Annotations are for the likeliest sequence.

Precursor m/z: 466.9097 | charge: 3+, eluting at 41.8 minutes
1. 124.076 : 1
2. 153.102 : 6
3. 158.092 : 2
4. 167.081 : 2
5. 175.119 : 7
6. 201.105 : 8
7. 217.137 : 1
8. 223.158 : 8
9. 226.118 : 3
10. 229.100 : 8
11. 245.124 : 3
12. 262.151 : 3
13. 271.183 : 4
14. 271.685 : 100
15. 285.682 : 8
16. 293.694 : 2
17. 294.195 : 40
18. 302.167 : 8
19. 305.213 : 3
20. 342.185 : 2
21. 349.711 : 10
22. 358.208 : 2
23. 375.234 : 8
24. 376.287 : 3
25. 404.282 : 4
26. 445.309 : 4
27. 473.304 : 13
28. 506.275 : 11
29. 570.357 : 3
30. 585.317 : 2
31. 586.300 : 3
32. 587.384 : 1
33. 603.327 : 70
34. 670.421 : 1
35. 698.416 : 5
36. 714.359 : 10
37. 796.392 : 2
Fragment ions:
158.09,y1-NH3
175.12,y1
201.11,PM-CO internal
226.12,PQ internal
229.10,PM internal
245.12,y2-NH3
262.15,y2
302.17,y5++
305.21,whole tag
342.19,PMI internal
358.21,y3-NH3
375.23,y3
376.29,a1
404.28,b1
473.30,b2-H3PO4
506.28,y4
570.36,b3-H3PO4
585.32,y5-H2O
586.30,y5-NH3
603.33,y5
698.42,b4-H3PO4
714.36,y6-NH3
796.39,b4
ID: [TMTpro]-VS[Phospho]PQPMISR, probability 0.99
PTMs: a TMTpro tag on the N-terminus and phosphorylation on S2; Monoisotopic mass: 1397.7063 Da; Share of listed intensity explained: 49%; Bond coverage: 6 of 8; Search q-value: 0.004; Taxon: Homo sapiens; Order taken from the database: S2-Q4

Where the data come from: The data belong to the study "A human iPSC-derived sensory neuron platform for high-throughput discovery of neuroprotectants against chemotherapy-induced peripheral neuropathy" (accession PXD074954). Organism: Homo sapiens. Sample details: run type: fraction series; extract: Fe-NTA phosphopeptide enrichment; fraction: 4. Proteins were subjected to digestion with trypsin. Recorded with HCD fragmentation (instrument: Orbitrap Ascend).